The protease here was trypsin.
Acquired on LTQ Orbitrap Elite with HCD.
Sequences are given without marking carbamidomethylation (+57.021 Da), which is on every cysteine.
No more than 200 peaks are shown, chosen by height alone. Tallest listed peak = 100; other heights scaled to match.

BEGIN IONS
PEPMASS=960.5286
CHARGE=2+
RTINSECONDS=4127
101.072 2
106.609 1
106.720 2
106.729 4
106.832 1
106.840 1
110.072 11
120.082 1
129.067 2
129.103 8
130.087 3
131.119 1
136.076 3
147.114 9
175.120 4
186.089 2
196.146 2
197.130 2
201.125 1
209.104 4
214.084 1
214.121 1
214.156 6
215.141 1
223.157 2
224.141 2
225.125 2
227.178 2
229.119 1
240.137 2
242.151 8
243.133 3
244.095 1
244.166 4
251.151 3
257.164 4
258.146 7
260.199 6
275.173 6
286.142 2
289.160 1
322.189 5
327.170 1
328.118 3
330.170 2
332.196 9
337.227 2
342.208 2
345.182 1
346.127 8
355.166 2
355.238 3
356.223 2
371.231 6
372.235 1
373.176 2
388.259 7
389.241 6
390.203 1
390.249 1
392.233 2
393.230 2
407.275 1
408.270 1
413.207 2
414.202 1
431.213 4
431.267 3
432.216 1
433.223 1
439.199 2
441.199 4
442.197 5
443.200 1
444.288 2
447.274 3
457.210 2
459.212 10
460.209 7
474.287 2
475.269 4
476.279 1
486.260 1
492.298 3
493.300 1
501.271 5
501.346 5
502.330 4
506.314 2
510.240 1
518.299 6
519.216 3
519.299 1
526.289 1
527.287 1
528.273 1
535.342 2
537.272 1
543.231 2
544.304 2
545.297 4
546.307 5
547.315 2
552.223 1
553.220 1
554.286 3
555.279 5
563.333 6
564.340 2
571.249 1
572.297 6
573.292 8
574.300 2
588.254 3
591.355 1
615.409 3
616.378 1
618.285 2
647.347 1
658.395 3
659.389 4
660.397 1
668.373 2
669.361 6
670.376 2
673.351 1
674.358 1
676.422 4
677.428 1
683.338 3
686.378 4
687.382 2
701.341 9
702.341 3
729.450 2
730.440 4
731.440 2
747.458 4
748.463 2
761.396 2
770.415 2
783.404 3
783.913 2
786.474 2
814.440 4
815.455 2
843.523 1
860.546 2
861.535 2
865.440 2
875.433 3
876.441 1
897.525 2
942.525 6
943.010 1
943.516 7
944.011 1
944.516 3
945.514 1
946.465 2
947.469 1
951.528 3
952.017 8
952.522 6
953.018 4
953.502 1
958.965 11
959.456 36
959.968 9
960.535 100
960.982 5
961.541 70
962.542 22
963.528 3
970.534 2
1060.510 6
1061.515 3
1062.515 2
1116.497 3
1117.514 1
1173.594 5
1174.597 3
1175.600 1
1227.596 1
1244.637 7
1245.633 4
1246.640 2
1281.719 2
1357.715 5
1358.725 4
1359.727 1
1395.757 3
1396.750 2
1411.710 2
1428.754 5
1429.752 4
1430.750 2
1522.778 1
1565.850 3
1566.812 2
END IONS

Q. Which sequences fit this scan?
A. QILHALAINANNESVGQK (0.90)

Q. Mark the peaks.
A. immonium H = 110.07 | y1 = 147.11 | y3 = 332.20 | b2 = 242.15 | y1-H2O = 129.10 | prec-NH3²⁺ = 952.02 | y2-NH3 = 258.15 | y12 = 1244.64 | y2 = 275.17 | b5 = 563.33 | prec-NH3²⁺ isotope = 952.52 | a2 = 214.16 | y5 = 518.30 | y10 = 1060.51 | b5-NH3 = 546.31 | y13 = 1357.72 | y5-NH3 = 501.27 | int(LHA) = 322.19 | y14 = 1428.75 | y11 = 1173.59 | b4-NH3 = 475.27 | y14 isotope = 1429.75 | b6 = 676.42 | b6-NH3 = 659.39 | prec-NH3²⁺ 2nd isotope = 953.02 | y2-H2O = 257.16 | b16-H2O²⁺ = 814.44 | b7 = 747.46 | b7-NH3 = 730.44 | y13 isotope = 1358.73 | y12 isotope = 1245.63 | y1-NH3 = 130.09 | prec-H2O²⁺ = 951.53 | y15²⁺ = 783.40 | b4 = 492.30 | y4 = 431.27 | y10 isotope = 1061.52 | y11 isotope = 1174.60 | y8 = 875.43 | b3 = 355.24 | y14 2nd isotope = 1430.75 | y7 = 761.40 | int(HALA) = 393.23 | b8 = 860.55 | a5 = 535.34 | a1 = 101.07 | int(ESVG) = 373.18 | b2-H2O = 224.14 | b7-NH3 isotope = 731.44 | b7 isotope = 748.46 | y12 2nd isotope = 1246.64 | y9 = 946.47 | b7-H2O = 729.45 | y14-NH3 = 1411.71 | b4-H2O = 474.29 | b5-NH3 isotope = 547.32 | y10 2nd isotope = 1062.52 | b3-H2O = 337.23 | b5 isotope = 564.34 | b2-NH3 = 225.13 | b6-NH3 isotope = 660.40 | y6 = 647.35 | y11 2nd isotope = 1175.60 | b8-NH3 = 843.52 | y13 2nd isotope = 1359.73 | y8 isotope = 876.44 | y5 isotope = 519.30 | b6 isotope = 677.43 | y9 isotope = 947.47 | y12-NH3 = 1227.60 | b4 isotope = 493.30

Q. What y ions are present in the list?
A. y1, y2, y3, y4, y5, y6, y7, y8, y9, y10, y11, y12, y13, y14 and y15.

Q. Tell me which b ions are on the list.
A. b2, b3, b4, b5, b6, b7 and b8.

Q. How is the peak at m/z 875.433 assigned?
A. That's y8 at m/z 875.433, in other words the last 8 residues (NNESVGQK), charge 1+.

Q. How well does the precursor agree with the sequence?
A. Theoretical m/z 960.5185; mass error +10.5 ppm.